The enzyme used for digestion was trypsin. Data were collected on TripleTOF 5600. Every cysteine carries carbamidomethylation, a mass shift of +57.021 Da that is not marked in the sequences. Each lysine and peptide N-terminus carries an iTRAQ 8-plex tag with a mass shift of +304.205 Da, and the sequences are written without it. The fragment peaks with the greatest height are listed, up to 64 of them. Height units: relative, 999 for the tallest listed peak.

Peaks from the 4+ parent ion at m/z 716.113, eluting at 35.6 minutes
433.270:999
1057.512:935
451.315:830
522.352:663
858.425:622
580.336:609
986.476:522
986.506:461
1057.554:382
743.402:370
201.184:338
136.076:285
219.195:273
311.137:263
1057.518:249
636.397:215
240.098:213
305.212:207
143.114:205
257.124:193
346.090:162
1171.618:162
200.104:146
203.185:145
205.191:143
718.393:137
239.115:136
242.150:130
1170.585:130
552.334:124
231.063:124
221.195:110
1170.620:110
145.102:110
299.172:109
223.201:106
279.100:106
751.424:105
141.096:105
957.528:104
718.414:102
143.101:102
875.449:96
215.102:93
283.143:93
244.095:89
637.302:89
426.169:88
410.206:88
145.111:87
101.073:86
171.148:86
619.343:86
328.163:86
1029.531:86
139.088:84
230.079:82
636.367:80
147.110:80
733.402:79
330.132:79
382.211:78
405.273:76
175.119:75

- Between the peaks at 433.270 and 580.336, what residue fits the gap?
  The gap is 147.066, which matches phenylalanine (F), residue mass 147.068.

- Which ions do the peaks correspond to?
  451.315 = y1; 522.352 = y2; 636.397 = y3; 433.270 = b1; 580.336 = b2; 743.402 = b3; 858.425 = b4; 986.476 = b5; 1057.518 = b6; 1170.585 = b7; 733.402 = y4-NH3; 405.273 = a1; 552.334 = a2; 1029.531 = a6; 200.104 = int. QA; 215.102 = int. VD; 242.150 = int. LQ; 257.124 = int. QQ; 283.143 = int. FY-CO; 299.172 = int. QAV; 311.137 = int. FY; 136.076 = immonium Y; 305.212 = intact tag

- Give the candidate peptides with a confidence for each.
  QFYDQALQQAVVDDDANNAK
Match probability: 0.99
Not ruled out: n/a